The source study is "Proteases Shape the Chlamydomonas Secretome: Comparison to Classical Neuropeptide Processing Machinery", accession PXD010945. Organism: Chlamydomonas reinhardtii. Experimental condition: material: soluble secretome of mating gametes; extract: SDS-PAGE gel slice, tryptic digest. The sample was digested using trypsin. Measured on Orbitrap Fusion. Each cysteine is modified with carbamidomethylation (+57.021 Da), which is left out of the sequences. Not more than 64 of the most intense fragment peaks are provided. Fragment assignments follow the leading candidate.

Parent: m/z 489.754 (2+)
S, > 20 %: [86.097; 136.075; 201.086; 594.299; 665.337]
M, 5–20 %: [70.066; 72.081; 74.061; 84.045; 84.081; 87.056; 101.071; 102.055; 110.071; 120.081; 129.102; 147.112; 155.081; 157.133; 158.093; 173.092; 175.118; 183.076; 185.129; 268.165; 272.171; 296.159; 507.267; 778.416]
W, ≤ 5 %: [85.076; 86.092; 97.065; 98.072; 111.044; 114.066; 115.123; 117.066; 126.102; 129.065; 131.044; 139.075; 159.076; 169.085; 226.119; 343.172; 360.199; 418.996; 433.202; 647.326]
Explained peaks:
* 175.12 = y1
* 360.20 = y3
* 507.27 = y4
* 594.30 = y5
* 665.34 = y6
* 778.42 = y7
* 201.09 = b2
* 158.09 = y1-17
* 343.17 = y3-17
* 647.33 = y6-18
* 183.08 = b2-18
* 296.16 = b3-18
* 102.06 = a1
* 173.09 = a2
* 157.13 = internal AL-28
* 159.08 = internal AS
* 185.13 = internal AL
* 84.05 = imm(E-18)
* 86.10 = imm(L/I)
* 87.06 = imm(N)
* 120.08 = imm(F)
Call: EALASFNAR 0.99
PTMs: none
Elemental formula: C42H67N13O14
Backbone bonds with an ion: 6 of 8
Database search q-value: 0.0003
Protein's organism: Chlamydomonas reinhardtii
Observed mass: 977.493 Da